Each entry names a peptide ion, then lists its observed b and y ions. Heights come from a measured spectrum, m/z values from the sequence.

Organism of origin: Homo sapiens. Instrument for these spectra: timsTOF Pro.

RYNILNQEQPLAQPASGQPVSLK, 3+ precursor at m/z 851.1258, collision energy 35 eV
347.23 37 y3
492.28 97 y10^2
516.27 100 b8^2
543.35 55 y5
547.30 39 b4
580.30 70 b9^2
628.82 70 b10^2
660.38 86 b5
671.41 52 y6
685.36 66 b11^2
696.90 36 y14^2
720.88 7 b12^2
728.43 46 y7
774.43 31 b6
784.91 55 b13^2
815.46 71 y8
886.50 50 y9
983.55 53 y10
1031.53 51 b8
1111.61 46 y11
1159.59 44 b9
1182.65 32 y12
1392.78 50 y14
1440.76 27 b12
1568.82 5 b13

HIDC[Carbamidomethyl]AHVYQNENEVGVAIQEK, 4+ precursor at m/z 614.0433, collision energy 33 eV
251.15 52 b2
276.16 37 y2
367.66 80 b6^2
404.21 32 y3
417.19 58 b7^2
498.72 50 b8^2
517.30 22 y4
526.21 35 b4
562.75 50 b9^2
588.34 100 y5
597.24 33 b5
619.77 79 b10^2
684.29 58 b11^2
687.40 20 y6
734.30 33 b6
741.31 65 b12^2
744.43 82 y7
805.84 25 b13^2
833.37 29 b7
843.49 31 y8
855.37 46 b14^2
933.42 37 b16^2
996.44 35 b8
1124.49 33 b9

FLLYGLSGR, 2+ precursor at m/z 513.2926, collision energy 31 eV
261.16 32 b2
319.17 19 y3
374.24 28 b3
432.26 24 y4
489.28 44 y5
652.34 56 y6
765.43 100 y7
878.51 13 y8

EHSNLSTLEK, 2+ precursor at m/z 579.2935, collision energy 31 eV
267.11 100 b2
276.16 45 y2
389.24 50 y3
468.18 26 b4
577.32 20 y5
581.27 43 b5
769.35 22 b7
804.45 24 y7
882.43 4 b8
891.48 59 y8

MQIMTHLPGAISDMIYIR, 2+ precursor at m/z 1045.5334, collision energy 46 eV
260.11 100 b2
504.23 45 b4
605.28 42 b5
695.39 69 y5
742.34 47 b6
855.42 20 b7
1010.53 11 y8
1081.57 21 y9
1235.65 37 y11
1348.73 36 y12

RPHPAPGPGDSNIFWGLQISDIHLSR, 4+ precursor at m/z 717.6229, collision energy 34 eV
262.15 51 y2
313.19 100 y5^2
391.22 30 b3
488.27 38 b4
512.29 55 y4
534.79 98 y9^2
535.26 70 b11^2
559.31 51 b5
591.34 72 y10^2
592.28 76 b12^2
619.85 48 y11^2
625.38 47 y5
648.83 52 b13^2
712.89 64 y12^2
713.38 50 b7
722.36 46 b14^2
740.40 87 y6
786.42 75 y13^2
815.40 79 b15^2
827.44 51 y7
842.96 69 y14^2
843.91 69 b16^2
867.46 36 b9
940.52 37 y8
964.48 77 b18^2
982.49 65 b10
1068.58 45 y9
1106.56 48 y20^2
1155.09 62 y21^2
1183.56 55 b12
1238.69 28 y11
1424.76 34 y12

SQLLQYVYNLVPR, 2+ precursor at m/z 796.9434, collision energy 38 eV
216.10 29 b2
272.17 64 y2
329.18 73 b3
371.24 36 y3
442.27 58 b4
570.32 43 b5
598.37 46 y5
733.39 55 b6
761.43 40 y6
832.46 22 b7
860.50 48 y7
1023.56 56 y8
1151.62 100 y9
1222.65 28 b10
1264.70 24 y10
1377.79 12 y11

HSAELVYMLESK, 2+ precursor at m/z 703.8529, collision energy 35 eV
425.18 100 b4
538.26 14 b5
637.33 54 b6
770.38 40 y6
931.43 32 b8
1044.52 30 b9
1269.64 31 y11

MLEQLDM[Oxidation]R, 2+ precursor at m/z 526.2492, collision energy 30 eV
322.15 52 y2
437.18 83 y3
502.23 38 b4
550.27 49 y4
615.32 50 b5
678.32 74 y5
730.34 13 b6
807.37 100 y6
920.45 34 y7

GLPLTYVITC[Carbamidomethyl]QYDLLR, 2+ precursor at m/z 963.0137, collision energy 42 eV
268.17 100 b3
482.30 79 b5
516.31 57 y4
744.43 84 b7
807.44 84 y6
857.51 45 b8
958.56 61 b9
967.47 44 y7
1068.51 38 y8
1181.60 91 y9
1280.67 35 y10
1443.73 42 y11

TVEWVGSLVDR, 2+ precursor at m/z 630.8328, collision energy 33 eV
330.17 49 b3
389.21 38 y3
502.30 41 y4
516.25 25 b4
589.33 40 y5
646.35 24 y6
745.42 100 y7
931.50 60 y8
1060.54 52 y9

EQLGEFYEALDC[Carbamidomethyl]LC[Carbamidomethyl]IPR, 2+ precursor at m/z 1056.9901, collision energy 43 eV
385.26 66 y3
428.21 66 b4
545.29 29 y4
557.26 28 b5
704.33 69 b6
818.40 100 y6
933.43 60 y7
996.43 57 b8
1046.51 48 y8
1067.47 65 b9
1117.55 63 y9
1246.59 31 y10
1409.66 42 y11
1556.72 42 y12

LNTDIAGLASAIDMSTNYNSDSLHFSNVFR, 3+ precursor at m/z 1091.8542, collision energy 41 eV
444.21 84 b4
557.29 85 b5
798.44 71 b8
869.47 95 b9
1238.56 61 y22^2
1295.11 94 y23^2
1323.62 100 y24^2
1359.13 94 y25^2
1473.19 82 y27^2

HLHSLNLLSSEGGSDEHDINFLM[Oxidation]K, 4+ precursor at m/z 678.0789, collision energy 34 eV
294.15 67 y2
351.69 98 b6^2
407.23 45 y3
408.23 100 b7^2
551.80 89 b10^2
554.30 69 y4
581.78 72 y9^2
588.33 69 b5
644.84 31 b12^2
668.34 34 y5
673.35 83 b13^2
702.37 48 b6
739.83 97 y13^2
781.43 45 y6
804.35 75 y14^2
815.45 90 b7
847.87 88 y15^2
891.39 46 y16^2
896.45 71 y7
907.43 73 b17^2
928.54 64 b8
947.93 80 y17^2
1015.57 41 b9
1033.51 64 y8
1277.58 42 y10